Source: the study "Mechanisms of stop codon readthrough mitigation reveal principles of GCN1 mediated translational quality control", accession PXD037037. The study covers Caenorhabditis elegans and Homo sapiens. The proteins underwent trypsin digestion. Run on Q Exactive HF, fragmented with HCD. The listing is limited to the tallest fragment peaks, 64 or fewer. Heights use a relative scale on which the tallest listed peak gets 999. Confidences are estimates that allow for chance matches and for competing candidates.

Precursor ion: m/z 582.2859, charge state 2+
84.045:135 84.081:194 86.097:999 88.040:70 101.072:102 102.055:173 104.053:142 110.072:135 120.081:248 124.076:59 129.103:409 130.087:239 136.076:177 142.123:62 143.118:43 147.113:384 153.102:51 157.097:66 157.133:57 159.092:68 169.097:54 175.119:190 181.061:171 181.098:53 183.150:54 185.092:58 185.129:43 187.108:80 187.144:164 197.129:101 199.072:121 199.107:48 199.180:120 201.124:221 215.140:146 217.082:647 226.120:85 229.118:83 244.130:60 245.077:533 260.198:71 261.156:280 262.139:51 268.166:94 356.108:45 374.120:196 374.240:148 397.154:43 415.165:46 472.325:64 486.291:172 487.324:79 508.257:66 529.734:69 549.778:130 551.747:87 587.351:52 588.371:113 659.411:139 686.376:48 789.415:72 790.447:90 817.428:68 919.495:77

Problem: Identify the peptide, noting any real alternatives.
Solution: DEEMATLLNK (99%)

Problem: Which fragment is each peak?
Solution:
Imm-E-H2O	84.05
Imm-K-NH3	84.08
Imm-L/I	86.10
a1+	88.04
Imm-E	102.06
Imm-M	104.05
y1-H2O+	129.10
y1-NH3+	130.09
y1+	147.11
internal-TL-CO	187.14
internal-TL-H2O	197.13
internal-TL	215.14
a2+	217.08
y2-NH3+	244.13
b2+	245.08
y2+	261.16
b3-H2O+	356.11
b3+	374.12
y3+	374.24
y4+	487.32
y5+	588.37
y6+	659.41
y7+	790.45
y8+	919.50